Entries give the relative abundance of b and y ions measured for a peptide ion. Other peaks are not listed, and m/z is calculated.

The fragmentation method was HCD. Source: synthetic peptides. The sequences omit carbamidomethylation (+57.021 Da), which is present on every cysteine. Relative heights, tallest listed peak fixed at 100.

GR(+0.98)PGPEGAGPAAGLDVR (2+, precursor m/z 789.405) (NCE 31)
[175.119 1] = y1
[215.114 3] = b2
[274.187 17] = y2
[559.320 2] = y5
[605.315 11] = y13++
[630.357 1] = y6
[633.826 4] = y14++
[682.352 100] = y15++
[798.447 6] = y8
[855.468 11] = y9
[926.505 3] = y10
[983.527 8] = y11
[1112.569 1] = y12
[1209.622 3] = y13
[1266.644 2] = y14
[1363.696 8] = y15

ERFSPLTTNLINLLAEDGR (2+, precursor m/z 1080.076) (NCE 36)
[175.119 8] = y1
[232.140 100] = y2
[286.151 13] = b2
[347.167 15] = y3
[433.219 3] = b3
[476.210 6] = y4
[520.251 9] = b4
[523.767 2] = b9++
[547.247 10] = y5
[580.309 7] = b10++
[660.331 7] = y6
[693.872 2] = b12++
[730.388 2] = b6
[750.414 6] = b13++
[773.415 3] = y7
[820.454 2] = y15++
[887.458 15] = y8
[1000.542 10] = y9
[1015.555 29] = y18++
[1046.526 3] = b9
[1113.626 6] = y10
[1159.611 7] = b10
[1227.669 8] = y11
[1272.695 3] = b11
[1328.717 9] = y12
[1386.738 5] = b12
[1429.765 9] = y13
[1499.822 3] = b13
[1612.906 3] = b14
[1639.901 13] = y15
[1812.985 2] = b16
[1874.002 2] = y17
[1928.012 12] = b17

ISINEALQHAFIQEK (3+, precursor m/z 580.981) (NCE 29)
[147.113 4] = y1
[201.123 19] = b2
[276.155 5] = y2
[404.214 5] = y3
[436.735 3] = y7++
[500.764 2] = y8++
[517.298 4] = y4
[557.306 6] = y9++
[592.825 14] = y10++
[628.330 1] = b6
[657.346 15] = y11++
[664.366 6] = y5
[714.367 67] = y12++
[735.404 8] = y6
[770.910 56] = y13++
[814.426 100] = y14++
[872.462 12] = y7
[1000.521 7] = y8
[1113.605 6] = y9
[1184.642 5] = y10
[1224.637 3] = b11

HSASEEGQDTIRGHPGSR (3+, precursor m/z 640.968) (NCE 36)
[175.119 10] = y1
[225.098 44] = b2
[296.135 3] = b3
[416.225 21] = y4
[490.773 38] = y9++
[548.286 3] = y10++
[610.306 13] = y6
[640.826 42] = y12++
[705.348 13] = y13++
[769.869 6] = y14++
[813.385 28] = y15++
[848.904 67] = y16++
[892.420 100] = y17++

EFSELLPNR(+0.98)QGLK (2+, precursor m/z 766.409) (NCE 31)
[147.113 9] = y1
[260.197 1] = y2
[277.118 9] = b2
[317.218 4] = y3
[364.150 7] = b3
[407.233 2] = y7++
[493.193 7] = b4
[584.838 1] = y10++
[602.362 1] = y5
[606.277 6] = b5
[628.354 10] = y11++
[701.888 2] = y12++
[716.405 1] = y6
[719.361 5] = b6
[813.458 100] = y7
[926.542 27] = y8
[1039.626 15] = y9
[1168.668 5] = y10
[1215.600 3] = b10
[1255.700 10] = y11
[1272.622 2] = b11